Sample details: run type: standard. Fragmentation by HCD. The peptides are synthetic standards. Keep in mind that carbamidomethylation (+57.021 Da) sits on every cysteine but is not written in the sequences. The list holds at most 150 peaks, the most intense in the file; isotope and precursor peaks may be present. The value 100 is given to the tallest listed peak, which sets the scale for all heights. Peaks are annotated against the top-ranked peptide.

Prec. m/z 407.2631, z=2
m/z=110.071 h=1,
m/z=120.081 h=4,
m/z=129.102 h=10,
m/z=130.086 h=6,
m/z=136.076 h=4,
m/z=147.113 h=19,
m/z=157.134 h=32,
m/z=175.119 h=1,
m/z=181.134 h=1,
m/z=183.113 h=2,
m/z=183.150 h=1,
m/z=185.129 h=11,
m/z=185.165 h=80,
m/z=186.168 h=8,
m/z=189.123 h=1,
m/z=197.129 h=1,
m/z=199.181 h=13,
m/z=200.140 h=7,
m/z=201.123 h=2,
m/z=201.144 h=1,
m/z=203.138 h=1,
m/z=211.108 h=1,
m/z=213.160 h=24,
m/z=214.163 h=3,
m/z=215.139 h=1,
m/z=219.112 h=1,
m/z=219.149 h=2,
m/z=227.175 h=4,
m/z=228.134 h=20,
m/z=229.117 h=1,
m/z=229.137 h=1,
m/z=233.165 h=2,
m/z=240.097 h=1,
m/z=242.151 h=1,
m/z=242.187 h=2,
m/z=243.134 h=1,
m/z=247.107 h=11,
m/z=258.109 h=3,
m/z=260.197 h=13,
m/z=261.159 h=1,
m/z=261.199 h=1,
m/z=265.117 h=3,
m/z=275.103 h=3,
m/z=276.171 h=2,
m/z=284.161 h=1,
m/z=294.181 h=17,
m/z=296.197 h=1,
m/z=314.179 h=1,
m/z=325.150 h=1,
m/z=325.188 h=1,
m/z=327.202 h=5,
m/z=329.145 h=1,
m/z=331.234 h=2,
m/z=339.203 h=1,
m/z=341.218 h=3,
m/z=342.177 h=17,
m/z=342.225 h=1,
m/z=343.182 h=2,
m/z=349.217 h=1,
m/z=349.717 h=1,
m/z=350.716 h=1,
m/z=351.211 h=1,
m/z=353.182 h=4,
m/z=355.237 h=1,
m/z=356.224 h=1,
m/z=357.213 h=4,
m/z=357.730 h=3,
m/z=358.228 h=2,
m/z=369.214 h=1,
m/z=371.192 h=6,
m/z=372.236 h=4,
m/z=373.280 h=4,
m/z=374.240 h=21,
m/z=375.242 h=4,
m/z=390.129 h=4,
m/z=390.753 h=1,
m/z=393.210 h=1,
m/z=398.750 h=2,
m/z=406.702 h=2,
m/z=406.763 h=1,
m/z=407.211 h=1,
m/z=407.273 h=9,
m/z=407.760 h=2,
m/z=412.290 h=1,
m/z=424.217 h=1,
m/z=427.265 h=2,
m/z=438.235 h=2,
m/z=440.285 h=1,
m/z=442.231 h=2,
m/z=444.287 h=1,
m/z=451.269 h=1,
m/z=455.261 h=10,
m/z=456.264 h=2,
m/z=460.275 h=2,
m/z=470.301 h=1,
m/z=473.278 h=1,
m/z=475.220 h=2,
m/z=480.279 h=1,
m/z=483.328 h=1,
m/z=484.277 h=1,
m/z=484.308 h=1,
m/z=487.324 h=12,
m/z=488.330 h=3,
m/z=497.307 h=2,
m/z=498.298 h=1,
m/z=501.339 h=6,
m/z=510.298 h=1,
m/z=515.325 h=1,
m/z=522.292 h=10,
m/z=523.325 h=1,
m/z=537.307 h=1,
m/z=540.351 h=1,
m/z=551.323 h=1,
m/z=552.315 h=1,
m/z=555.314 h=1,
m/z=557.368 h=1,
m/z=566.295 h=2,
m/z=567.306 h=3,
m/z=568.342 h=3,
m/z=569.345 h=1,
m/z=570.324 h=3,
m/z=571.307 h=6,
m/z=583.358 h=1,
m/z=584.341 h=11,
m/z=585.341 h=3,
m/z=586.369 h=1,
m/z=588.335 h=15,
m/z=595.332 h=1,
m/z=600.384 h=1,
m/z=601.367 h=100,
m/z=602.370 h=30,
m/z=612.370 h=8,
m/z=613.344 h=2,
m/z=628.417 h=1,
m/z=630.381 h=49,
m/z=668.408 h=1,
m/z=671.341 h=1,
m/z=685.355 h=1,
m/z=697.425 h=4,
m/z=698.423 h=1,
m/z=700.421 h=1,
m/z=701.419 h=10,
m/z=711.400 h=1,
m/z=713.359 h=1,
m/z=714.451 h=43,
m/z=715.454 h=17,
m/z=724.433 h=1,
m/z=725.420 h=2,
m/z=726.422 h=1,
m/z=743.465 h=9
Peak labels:
y1+: 147.113
y2+: 260.197
y3+: 374.240
y4+: 487.324
y5+: 601.367
y6+: 714.451
y6++: 357.730
b2+: 213.160
b3+: 327.202
b4+: 440.285
y1-H2O+: 129.102
y1-NH3+: 130.086
y2-H2O+: 242.187
y3-NH3+: 357.213
y4-NH3+: 470.301
y5-NH3+: 584.341
y6-NH3+: 697.425
y6-NH3++: 349.217
b5-NH3+: 537.307
a2+: 185.165
a4+: 412.290
precursor-NH3++: 398.750
int LN-CO: 200.140
int LN: 228.134
int LNI: 341.218
int NIN: 342.177
int LNIN: 455.261
a2+ M+1: 186.168
int LN-CO M+1: 201.144
b2+ M+1: 214.163
int LN M+1: 229.137
y2+ M+1: 261.199
int LNI M+1: 342.225
int NIN M+1: 343.182
y6-NH3++ M+1: 349.717
y6++ M+1: 358.228
y3+ M+1: 375.242
int LNIN M+1: 456.264
y4+ M+1: 488.330
y5-NH3+ M+1: 585.341
y5+ M+1: 602.370
y6-NH3+ M+1: 698.423
y6+ M+1: 715.454
Peptide: VLNINLK
Probability correct: 99%
Monoisotopic mass: 812.5120 Da
Error: -0.4 ppm
Intensity explained: 59%
Backbone bonds with an ion: 6 of 6
Order not fixed by the main ion series: none